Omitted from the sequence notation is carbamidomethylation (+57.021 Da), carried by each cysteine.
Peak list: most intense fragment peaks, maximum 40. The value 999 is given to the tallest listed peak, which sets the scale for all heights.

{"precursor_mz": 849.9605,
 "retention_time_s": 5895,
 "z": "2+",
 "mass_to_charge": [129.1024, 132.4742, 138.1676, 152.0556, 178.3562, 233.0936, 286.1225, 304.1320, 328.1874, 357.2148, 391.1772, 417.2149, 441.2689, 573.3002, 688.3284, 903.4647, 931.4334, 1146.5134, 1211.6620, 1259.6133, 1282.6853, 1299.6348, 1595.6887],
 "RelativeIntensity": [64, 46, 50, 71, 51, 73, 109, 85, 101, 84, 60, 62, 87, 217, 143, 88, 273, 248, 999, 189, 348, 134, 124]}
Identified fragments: 129.1024 y1-H2O | 233.0936 b2 | 286.1225 b3-H2O | 304.1320 b3 | 357.2148 TAIA internal | 417.2149 b4 | 573.3002 y7 | 688.3284 y8 | 1211.6620 y13 | 1282.6853 y14
Call: MTAIAPVITIDGPSGAGK
How sure: 90%
Modified residues: none
Monoisotopic mass: 1697.9022 Da
Share of listed intensity explained: 59%
Observed mass: 1697.906 Da
Order taken from the database: M1-T2, P6-I10, G12-K18

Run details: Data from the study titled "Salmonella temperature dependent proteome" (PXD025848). The origin of the sample is Salmonella enterica subsp. enterica serovar Typhimurium str. 14028S. The sample: strain: 14028s (NCTC 12023); genotype: wild type; material: whole cell lysate; treatment: growth temperature 20 °C; medium: LB medium. The digest was prepared with trypsin. Source instrument: Q Exactive.